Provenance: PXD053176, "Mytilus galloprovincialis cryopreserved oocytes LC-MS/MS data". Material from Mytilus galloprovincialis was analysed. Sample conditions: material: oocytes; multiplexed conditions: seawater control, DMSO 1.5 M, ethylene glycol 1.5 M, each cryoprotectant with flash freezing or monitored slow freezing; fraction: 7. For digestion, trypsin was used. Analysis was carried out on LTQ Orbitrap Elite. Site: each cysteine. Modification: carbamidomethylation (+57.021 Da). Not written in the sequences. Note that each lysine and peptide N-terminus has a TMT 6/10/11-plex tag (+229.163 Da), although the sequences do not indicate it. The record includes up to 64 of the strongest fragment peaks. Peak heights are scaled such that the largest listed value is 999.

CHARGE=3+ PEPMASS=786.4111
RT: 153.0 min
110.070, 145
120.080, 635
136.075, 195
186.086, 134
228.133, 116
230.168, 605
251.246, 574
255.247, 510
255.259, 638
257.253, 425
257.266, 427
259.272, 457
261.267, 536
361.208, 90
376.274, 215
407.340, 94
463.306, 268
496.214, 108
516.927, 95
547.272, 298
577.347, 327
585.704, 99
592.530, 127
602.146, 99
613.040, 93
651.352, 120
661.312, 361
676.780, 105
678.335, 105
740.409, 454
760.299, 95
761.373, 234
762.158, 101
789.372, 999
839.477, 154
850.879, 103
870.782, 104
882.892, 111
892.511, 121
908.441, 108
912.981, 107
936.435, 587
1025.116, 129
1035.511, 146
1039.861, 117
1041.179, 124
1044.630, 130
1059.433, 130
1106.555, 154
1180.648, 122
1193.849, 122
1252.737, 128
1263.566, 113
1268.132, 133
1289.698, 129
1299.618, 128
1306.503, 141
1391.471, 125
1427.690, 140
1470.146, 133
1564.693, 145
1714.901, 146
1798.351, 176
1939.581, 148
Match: MGENQFVANLNAVYNSK [near certain, 99%]
Modified residues: only the fixed ones
Calculated monoisotopic mass: 2356.2251 Da
Explained intensity: 41%
Bond coverage: 11 of 16
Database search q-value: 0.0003
Protein's organism: Mytilus galloprovincialis
Measured neutral mass: 2356.211 Da
Stretches of unproven order: G2-E3, A8-A12
Labelled peaks: 120.080 Imm-F, 136.075 Imm-Y, 230.168 intact tag, 361.208 b1, 376.274 y1, 463.306 y2, 547.272 b3, 577.347 y3, 661.312 b4, 740.409 y4, 761.373 a5, 789.372 b5, 839.477 y5, 892.511 y6-H2O, 908.441 a6, 936.435 b6, 1035.511 b7